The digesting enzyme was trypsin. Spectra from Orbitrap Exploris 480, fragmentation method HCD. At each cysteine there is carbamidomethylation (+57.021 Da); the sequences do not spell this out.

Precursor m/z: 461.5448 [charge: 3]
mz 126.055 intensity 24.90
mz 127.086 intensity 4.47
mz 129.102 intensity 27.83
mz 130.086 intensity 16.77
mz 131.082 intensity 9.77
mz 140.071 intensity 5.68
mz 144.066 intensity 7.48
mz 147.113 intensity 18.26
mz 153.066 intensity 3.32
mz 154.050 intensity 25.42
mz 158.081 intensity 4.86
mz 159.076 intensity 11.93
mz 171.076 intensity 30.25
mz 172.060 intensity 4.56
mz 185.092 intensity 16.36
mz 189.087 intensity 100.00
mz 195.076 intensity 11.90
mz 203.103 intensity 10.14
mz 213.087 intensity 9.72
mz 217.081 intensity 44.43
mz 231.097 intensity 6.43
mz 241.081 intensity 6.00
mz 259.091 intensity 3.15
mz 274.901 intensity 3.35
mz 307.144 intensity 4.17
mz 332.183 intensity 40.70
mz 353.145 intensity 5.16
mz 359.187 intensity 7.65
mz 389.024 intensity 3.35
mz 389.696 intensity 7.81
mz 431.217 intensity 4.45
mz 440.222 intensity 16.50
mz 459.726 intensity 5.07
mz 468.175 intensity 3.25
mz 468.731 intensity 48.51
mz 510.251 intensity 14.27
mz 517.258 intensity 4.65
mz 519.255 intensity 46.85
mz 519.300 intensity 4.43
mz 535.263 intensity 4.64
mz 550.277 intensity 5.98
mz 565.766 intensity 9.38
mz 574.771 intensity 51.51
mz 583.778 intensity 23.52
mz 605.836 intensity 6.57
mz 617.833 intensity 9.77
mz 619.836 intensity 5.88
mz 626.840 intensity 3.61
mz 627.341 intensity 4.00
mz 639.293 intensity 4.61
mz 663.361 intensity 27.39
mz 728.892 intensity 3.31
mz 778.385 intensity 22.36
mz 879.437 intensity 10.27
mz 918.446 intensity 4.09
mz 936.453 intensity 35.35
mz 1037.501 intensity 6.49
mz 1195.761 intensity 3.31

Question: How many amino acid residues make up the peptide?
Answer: Residues: 12.

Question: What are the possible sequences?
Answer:
  SEETGTDLRSCK (very strong)

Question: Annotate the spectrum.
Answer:
mz,ion
129.10,y1-18
130.09,y1-17
131.08,TG-28 internal
147.11,y1
159.08,TG internal
189.09,a2
203.10,ET-28 internal
213.09,ET-18 internal
217.08,b2
231.10,ET internal
241.08,EE-18 internal
259.09,EE internal
307.14,y2
332.18,y5^2+
389.70,y6^2+
431.22,y7-18^2+
440.22,y7^2+
459.73,y8-18^2+
468.73,y8^2+
510.25,y9-18^2+
517.26,LRSC internal
519.26,y9^2+
550.28,y4
574.77,y10-18^2+
583.78,y10^2+
639.29,y11-18^2+
663.36,y5
778.39,y6
879.44,y7
918.45,y8-18
936.45,y8
1037.50,y9